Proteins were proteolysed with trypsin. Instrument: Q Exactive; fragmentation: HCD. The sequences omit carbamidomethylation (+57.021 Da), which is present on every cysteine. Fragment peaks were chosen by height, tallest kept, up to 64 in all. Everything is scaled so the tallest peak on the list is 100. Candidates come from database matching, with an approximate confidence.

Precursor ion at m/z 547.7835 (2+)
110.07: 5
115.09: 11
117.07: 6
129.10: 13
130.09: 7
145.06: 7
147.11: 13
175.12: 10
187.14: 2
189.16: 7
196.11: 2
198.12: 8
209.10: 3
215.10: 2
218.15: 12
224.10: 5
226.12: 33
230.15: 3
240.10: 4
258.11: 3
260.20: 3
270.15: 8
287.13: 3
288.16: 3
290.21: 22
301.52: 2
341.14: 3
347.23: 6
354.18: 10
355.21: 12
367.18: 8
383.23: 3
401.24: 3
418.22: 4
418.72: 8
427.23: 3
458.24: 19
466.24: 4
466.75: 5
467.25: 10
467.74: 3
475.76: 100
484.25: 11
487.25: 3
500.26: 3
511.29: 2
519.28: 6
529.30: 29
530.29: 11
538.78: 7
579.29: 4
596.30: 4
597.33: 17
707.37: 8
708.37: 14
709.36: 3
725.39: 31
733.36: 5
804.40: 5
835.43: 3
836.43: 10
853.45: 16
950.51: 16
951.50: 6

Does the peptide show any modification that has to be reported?
None to report.

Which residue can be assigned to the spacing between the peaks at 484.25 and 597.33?
It works out to 113.08, which fits leucine or isoleucine (L/I) (residue mass 113.08).

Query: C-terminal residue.
Lysine (K).

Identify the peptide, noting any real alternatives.
1) GSPQQIEHAK [very strong, 99%]

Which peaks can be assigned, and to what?
475.76  y8(2+)
226.12  internal PQ
725.39  y6
597.33  y5
950.51  y8
853.45  y7
708.37  y6-17
147.11  y1
129.10  y1-18
355.21  y3
218.15  y2
484.25  y4
354.18  internal PQQ
836.43  y7-17
418.72  y7-17(2+)
198.12  internal PQ-28
130.09  y1-17
538.78  precursor-18(2+)
145.06  b2
519.28  y9(2+)
117.07  a2
733.36  internal PQQIEH
110.07  immonium H
224.10  b3-18
466.75  y8-18(2+)
596.30  internal PQQIE
418.22  y7-18(2+)
466.24  y4-18
427.23  y7(2+)
835.43  y7-18
209.10  internal HA

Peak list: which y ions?
y1, y2, y3, y4, y5, y6, y7, y8 and y9.

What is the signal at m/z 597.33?
m/z: 597.33 | Ion: y5 | Description: the last 5 residues (IEHAK), charge 1+